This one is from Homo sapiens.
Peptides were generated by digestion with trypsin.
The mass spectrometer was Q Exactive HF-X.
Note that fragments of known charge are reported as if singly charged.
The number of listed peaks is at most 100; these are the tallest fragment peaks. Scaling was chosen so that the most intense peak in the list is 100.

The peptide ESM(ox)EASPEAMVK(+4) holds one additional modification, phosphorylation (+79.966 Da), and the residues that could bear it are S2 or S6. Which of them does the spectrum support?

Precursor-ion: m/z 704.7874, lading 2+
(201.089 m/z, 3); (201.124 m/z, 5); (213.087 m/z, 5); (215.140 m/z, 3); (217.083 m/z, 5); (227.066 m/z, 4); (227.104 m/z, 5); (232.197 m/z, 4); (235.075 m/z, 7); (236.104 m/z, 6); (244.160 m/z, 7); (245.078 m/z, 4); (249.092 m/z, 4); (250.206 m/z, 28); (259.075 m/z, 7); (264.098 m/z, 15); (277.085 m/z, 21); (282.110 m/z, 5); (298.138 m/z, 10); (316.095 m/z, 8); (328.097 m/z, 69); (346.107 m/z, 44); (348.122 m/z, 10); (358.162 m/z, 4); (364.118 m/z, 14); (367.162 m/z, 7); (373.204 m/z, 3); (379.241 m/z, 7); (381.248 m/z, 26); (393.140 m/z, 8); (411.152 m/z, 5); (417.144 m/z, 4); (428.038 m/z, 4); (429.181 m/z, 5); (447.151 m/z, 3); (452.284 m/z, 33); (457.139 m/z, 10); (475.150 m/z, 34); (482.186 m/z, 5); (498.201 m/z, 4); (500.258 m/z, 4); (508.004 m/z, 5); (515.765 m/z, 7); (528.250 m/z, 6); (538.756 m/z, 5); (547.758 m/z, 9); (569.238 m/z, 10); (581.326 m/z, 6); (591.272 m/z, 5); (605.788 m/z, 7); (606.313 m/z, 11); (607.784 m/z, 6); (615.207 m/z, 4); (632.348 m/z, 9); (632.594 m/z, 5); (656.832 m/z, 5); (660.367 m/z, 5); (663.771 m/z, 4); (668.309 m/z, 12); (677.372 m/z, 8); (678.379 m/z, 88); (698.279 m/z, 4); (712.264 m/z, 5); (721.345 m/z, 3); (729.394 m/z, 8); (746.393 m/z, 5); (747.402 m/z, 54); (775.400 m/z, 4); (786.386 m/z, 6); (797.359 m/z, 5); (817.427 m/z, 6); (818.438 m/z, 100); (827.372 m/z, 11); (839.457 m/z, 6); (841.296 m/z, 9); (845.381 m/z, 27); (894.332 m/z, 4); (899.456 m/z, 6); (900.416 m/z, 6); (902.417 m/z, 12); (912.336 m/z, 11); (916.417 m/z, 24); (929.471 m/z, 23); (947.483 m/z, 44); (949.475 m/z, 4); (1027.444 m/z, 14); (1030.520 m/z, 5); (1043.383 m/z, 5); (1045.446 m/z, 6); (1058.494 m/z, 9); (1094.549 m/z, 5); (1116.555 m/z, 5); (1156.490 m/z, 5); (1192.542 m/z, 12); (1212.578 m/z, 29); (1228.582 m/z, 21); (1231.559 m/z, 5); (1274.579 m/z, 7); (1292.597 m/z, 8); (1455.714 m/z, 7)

The modification is located at S6, i.e. ESM(ox)EAS(ph)PEAMVK(+4). A fit to b3 at 364.118, y7 at 845.381 and y8 at 916.417 is obtained with S6 and not with S2.

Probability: 99%
Peaks accounted for:
818.438 y8-H3PO4
678.379 y6
747.402 y7-H3PO4
346.107 b3-H2O
947.483 y9-H3PO4
475.150 b4-H2O
452.284 y4
250.206 y2
845.381 y7
381.248 y3
916.417 y8
277.085 internal M(ox)E
1027.444 y9-H2O
364.118 b3
827.372 y7-H2O
298.138 internal PEA
348.122 internal M(ox)EA
547.758 y10-H3PO4(2+)
235.075 internal SM(ox)
259.075 internal M(ox)E-H2O
581.326 y5
528.250 internal PEAMV
227.104 internal PE
429.181 internal PEAM
591.272 y11-H3PO4(2+)
217.083 b2
660.367 y6-H2O
232.197 y2-H2O
249.092 internal M(ox)E-CO
201.089 internal EA